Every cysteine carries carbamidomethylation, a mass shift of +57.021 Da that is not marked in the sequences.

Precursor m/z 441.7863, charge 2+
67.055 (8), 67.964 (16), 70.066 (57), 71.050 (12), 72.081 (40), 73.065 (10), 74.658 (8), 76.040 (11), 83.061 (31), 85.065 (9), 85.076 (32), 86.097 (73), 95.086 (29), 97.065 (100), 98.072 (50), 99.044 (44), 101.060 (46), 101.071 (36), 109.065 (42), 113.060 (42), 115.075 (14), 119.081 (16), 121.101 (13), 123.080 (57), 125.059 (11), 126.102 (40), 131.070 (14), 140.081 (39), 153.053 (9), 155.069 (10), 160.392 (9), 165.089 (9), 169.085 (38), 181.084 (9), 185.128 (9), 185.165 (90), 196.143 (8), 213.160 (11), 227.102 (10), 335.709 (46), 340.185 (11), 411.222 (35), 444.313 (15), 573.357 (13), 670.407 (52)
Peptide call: LVPELALK - strong
PTMs: none | Molecular formula: C42H75N9O11 | Theoretical neutral mass: 881.5586 Da | Protein's organism: Chlamydomonas reinhardtii | Order taken from the database: L1-V2, L5-K8
Matched peaks:
67.055 8 ?
67.964 16 ?
70.066 57 imm. P
71.050 12 ?
72.081 40 imm. V
73.065 10 ?
74.658 8 ?
76.040 11 ?
83.061 31 ?
85.065 9 ?
85.076 32 ?
86.097 73 imm. L/I
95.086 29 ?
97.065 100 ?
98.072 50 ?
99.044 44 ?
101.060 46 ?
101.071 36 ?
109.065 42 ?
113.060 42 ?
115.075 14 ?
119.081 16 ?
121.101 13 ?
123.080 57 ?
125.059 11 ?
126.102 40 ?
131.070 14 ?
140.081 39 ?
153.053 9 ?
155.069 10 ?
160.392 9 ?
165.089 9 ?
169.085 38 ?
181.084 9 ?
185.128 9 ?
185.165 90 a2
196.143 8 ?
213.160 11 b2
227.102 10 ?
335.709 46 y6(2+)
340.185 11 PEL internal
411.222 35 PELA internal
444.313 15 y4
573.357 13 y5
670.407 52 y6

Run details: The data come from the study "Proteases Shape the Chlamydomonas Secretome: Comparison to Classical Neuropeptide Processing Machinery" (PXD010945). Sample source (organism): Chlamydomonas reinhardtii. Soluble mating secretome separated by SDS-PAGE, gel slices in-gel digested with trypsin; nanoUPLC C18 reversed-phase, 3-35% acetonitrile gradient, Orbitrap Fusion DDA; Mascot search. Sample details: material: soluble secretome of mating gametes; extract: SDS-PAGE gel slice, tryptic digest. Digestion protease: trypsin. The measurements were made on Orbitrap Fusion.